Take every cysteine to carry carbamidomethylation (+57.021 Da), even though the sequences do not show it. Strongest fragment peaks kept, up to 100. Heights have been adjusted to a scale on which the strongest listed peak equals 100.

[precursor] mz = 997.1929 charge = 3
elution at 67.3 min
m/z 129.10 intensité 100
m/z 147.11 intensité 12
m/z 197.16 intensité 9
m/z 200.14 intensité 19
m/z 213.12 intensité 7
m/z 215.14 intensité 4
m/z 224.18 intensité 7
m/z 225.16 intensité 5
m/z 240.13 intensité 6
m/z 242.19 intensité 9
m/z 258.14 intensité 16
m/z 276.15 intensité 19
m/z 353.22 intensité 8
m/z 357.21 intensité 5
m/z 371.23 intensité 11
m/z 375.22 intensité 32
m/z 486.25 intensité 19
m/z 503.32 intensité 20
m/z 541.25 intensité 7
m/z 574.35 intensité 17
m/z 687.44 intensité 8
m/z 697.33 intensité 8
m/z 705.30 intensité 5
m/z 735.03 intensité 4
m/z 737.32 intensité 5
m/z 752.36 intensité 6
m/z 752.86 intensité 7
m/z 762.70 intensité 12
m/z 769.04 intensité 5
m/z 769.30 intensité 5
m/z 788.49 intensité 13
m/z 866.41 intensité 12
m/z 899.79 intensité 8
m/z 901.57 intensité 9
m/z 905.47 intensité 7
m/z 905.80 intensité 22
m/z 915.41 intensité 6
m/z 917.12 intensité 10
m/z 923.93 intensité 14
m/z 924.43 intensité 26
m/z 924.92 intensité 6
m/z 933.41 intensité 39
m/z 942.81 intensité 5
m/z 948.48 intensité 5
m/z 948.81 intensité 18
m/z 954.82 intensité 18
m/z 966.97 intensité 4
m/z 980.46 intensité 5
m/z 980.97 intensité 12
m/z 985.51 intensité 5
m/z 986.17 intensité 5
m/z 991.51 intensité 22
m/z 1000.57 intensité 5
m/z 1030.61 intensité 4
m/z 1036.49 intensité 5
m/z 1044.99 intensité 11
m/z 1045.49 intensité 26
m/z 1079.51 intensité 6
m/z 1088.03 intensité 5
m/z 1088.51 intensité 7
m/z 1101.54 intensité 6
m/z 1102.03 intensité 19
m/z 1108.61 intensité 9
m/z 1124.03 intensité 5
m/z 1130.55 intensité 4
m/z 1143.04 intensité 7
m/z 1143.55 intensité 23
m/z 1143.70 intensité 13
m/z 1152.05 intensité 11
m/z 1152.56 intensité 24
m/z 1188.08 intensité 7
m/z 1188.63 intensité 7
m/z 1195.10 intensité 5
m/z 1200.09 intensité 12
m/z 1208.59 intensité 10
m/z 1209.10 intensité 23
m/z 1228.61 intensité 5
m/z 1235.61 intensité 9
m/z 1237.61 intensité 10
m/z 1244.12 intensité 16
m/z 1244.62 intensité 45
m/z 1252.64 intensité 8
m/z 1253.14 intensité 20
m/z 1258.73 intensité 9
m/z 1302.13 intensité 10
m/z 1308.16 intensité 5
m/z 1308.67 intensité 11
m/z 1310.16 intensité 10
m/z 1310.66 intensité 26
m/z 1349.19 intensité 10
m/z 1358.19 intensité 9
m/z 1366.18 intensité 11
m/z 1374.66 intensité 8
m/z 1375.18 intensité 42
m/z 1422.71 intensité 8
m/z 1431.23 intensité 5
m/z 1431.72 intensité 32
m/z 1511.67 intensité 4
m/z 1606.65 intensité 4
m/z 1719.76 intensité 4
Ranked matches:
#1 KLEDECSELKRDIDDLELTLAKVEK, 99%
Modifications: only the fixed ones
Formula: C127H217N33O47S
Mass error: +8.1 ppm
Intensity explained: 60%
From protein: Myosin-7 (MYH7, P12883)
Residues: 942-966
Taxon: Homo sapiens
Order not fixed by the main ion series: E5-D12, I13-D14
Peaks accounted for:
y1 147.11
y2 276.15
y3 375.22
y4 503.32
y5 574.35
y6 687.44
y7 788.49
y8 901.57
y9 1030.61
y10 1143.70
y11 1258.73
y21++ 1252.64
y22++ 1310.16
y24++ 1431.23
b2 242.19
b3 371.23
b4 486.25
b12++ 752.36
b14++ 866.41
b15++ 923.93
b16++ 980.46
b17++ 1044.99
b18++ 1101.54
b19++ 1152.05
b20++ 1208.59
b21++ 1244.12
b22++ 1308.16
y1-H2O 129.10
y2-H2O 258.14
y3-H2O 357.21
y24-NH3++ 1422.71
b2-H2O 224.18
b2-NH3 225.16
b3-H2O 353.22
b15-NH3++ 915.41
b19-H2O++ 1143.04
b20-NH3++ 1200.09
b21-NH3++ 1235.61
b23-NH3++ 1349.19
precursor-NH3+++ 991.51
b12++ M+1 752.86
b15++ M+1 924.43
b16++ M+1 980.97
b17++ M+1 1045.49
b19++ M+1 1152.56
b20++ M+1 1209.10
b21++ M+1 1244.62
y21++ M+1 1253.14
b22++ M+1 1308.67
y22++ M+1 1310.66

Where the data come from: The sample derives from Homo sapiens. Experimental condition: clinical group: histologically normal; time: fetal; material: heart; extract: basic reversed-phase peptide fractionation; method: basic reversed-phase fractionation, LTQ Orbitrap Elite; fraction: 25. Proteolysis: trypsin. For these spectra the fragmentation method was HCD.